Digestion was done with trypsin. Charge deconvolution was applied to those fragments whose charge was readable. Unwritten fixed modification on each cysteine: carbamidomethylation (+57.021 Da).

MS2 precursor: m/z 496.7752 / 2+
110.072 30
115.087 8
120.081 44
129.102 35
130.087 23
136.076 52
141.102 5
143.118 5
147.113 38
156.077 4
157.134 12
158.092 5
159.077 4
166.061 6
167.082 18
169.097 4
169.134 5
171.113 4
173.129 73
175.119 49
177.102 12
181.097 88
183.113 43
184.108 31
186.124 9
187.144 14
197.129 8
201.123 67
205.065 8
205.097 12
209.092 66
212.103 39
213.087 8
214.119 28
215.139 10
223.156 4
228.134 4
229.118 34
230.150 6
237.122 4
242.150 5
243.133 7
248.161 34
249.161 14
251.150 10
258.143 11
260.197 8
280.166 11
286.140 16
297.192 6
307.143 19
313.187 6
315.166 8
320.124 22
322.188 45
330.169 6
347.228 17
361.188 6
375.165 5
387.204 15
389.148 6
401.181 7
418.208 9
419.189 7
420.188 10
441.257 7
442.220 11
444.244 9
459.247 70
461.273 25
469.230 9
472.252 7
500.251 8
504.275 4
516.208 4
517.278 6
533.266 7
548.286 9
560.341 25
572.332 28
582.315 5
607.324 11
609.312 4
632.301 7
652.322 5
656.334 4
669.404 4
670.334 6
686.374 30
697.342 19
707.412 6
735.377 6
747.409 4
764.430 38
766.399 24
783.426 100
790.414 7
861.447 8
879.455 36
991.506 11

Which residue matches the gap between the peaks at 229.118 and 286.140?
The spacing comes out at 57.022. That corresponds to glycine (G), residue mass 57.021.

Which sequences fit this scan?
LN(+0.98)GFVNVTK (confident)

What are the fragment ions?
ion	m/z
a(2)	201.123
imm. F	120.081
y(1)	147.113
y(7)	764.430
y(8)	879.455
y(1)-18	129.102
b(2)	229.118
y(2)	248.161
y(4)	461.273
y(5)	560.341
y(1)-17	130.087
internal-N(+0.98)GF	320.124
y(3)	347.228
b(3)	286.140
a(3)	258.143
internal-GFVN	418.208
y(4)-17	444.244
y(8)-18	861.447
internal-NVT	315.166
internal-N(+0.98)GFV	419.189
y(6)	707.412
y(2)-18	230.150
internal-FVN	361.188
internal-VNV	313.187
y(7)-17	747.409

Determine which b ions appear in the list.
b2 and b3.

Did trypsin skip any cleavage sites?
Zero missed sites.

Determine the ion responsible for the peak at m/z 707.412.
m/z 707.412 is due to y(6), that is, the last 6 residues (FVNVTK), charge 1+.